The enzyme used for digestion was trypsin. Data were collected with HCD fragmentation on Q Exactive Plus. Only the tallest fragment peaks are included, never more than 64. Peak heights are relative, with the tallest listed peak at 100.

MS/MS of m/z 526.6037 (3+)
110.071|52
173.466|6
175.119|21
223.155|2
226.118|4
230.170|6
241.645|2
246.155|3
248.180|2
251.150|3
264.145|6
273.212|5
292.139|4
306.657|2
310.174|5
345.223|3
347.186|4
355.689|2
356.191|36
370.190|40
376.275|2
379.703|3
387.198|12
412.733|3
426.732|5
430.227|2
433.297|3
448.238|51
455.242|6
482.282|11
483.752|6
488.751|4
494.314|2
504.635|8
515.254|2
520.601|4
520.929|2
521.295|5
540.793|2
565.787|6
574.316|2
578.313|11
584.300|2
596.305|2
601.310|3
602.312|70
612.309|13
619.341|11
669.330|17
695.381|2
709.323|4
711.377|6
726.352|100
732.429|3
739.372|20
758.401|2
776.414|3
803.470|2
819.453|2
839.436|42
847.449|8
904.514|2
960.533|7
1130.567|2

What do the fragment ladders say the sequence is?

Precursor neutral mass is 1576.789 Da (m/z 526.6037, charge state 3+).

y ladder from the C-terminus, baseline water + proton = 19.018:
y1 175.119: +156.101 = R
y3 387.198: +212.079 = a gap, perhaps D + P
y4 515.254: +128.056 = Q
y5 612.309: +97.055 = P
y6 669.330: +57.021 = G
y7 726.352: +57.022 = G
y8 839.436: +113.084 = L/I
y(n) 1130.567: +291.131 = a gap, perhaps Q + Y
From the last y ion up to MH+: 447.23 = a gap, perhaps A + M(+15.99), or M + S, after taking off the terminal +229.16

We read the b series from the N-terminus, starting from a proton (1.007):
b(n) 448.238: +447.231 = a gap, perhaps A + M(+15.99), or M + S, after taking off the terminal +229.16
b(n) 602.312: +154.074 = a gap, perhaps G + P
b(n) 739.372: +137.060 = H

Reading, N- to C-terminus: {447.231}{154.074}HLGGPQ{212.079}R (unresolved stretches are given as masses). L = Leu or Ile.

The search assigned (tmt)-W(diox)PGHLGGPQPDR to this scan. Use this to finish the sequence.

447.231 = (tmt)-W(diox) (calculated 447.232)
154.074 = PG (calculated 154.074)
212.079 = PD (calculated 212.080)
The whole peptide comes to 1576.795 Da, against 1576.789 measured.

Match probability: 90%
Peaks accounted for:
ion	m/z
y1+	175.119
y3+	387.198
y4+	515.254
y5+	612.309
y5++	306.657
y6+	669.330
y7+	726.352
y8+	839.436
y9++	488.751
y11+	1130.567
y11++	565.787
b1+	448.238
b3+	602.312
b4+	739.372
b4++	370.190
b5++	426.732
b6++	455.242
b7++	483.752
b9++	596.305
y7-NH3+	709.323
b3-H2O+	584.300
a3+	574.316
a4+	711.377
parent-H2O+++	520.601
parent-NH3+++	520.929
int. HL-CO	223.155
int. PQ	226.118
int. HL	251.150
int. PGH	292.139
imm(H)	110.071
intact tag	230.170